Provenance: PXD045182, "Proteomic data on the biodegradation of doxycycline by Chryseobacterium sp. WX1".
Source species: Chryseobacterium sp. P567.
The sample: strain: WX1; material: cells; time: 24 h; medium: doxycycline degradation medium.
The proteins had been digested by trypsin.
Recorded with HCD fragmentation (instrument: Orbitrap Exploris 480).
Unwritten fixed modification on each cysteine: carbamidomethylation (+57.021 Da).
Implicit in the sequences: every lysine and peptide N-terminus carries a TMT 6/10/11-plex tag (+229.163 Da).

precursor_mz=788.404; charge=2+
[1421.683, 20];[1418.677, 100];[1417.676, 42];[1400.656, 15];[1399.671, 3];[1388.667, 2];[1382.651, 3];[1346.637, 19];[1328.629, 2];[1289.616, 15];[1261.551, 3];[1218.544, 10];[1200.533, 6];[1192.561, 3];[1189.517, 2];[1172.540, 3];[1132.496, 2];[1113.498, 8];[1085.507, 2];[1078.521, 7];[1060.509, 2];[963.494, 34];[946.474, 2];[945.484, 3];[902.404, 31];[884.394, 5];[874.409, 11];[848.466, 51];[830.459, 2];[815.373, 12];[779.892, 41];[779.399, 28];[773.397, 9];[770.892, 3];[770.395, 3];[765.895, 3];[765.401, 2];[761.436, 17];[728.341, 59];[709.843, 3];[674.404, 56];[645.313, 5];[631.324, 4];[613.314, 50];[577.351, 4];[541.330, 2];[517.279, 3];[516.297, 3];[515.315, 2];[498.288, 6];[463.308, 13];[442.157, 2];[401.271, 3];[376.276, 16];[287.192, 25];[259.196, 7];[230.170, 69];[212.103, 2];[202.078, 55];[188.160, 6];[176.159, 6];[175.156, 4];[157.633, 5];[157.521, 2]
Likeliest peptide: GPNDDSSPNSK
Assignment confidence: 0.99
Close rivals: none close
Mods: only the fixed ones | Molecular formula: C59[13C]8H108N16[15N]2O25 | Explained intensity: 64% | Bonds covered: 10 of 10 | Observed mass: 1574.793 Da
Annotation: 376.276 y1, 463.308 y2, 577.351 y3, 674.404 y4, 761.436 y5, 848.466 y6, 963.494 y7, 1078.521 y8, 1192.561 y9, 1289.616 y10, 645.313 y10++, 287.192 b1, 498.288 b3, 613.314 b4, 728.341 b5, 815.373 b6, 902.404 b7, 1113.498 b9, 1200.533 b10, 830.459 y6-H2O, 945.484 y7-H2O, 946.474 y7-NH3, 1060.509 y8-H2O, 884.394 b7-H2O, 259.196 a1, 874.409 a7, 1085.507 a9, 1172.540 a10, 779.399 prec-H2O++, 779.892 prec-NH3++, 212.103 PN internal, 442.157 PNDD internal, 230.170 whole tag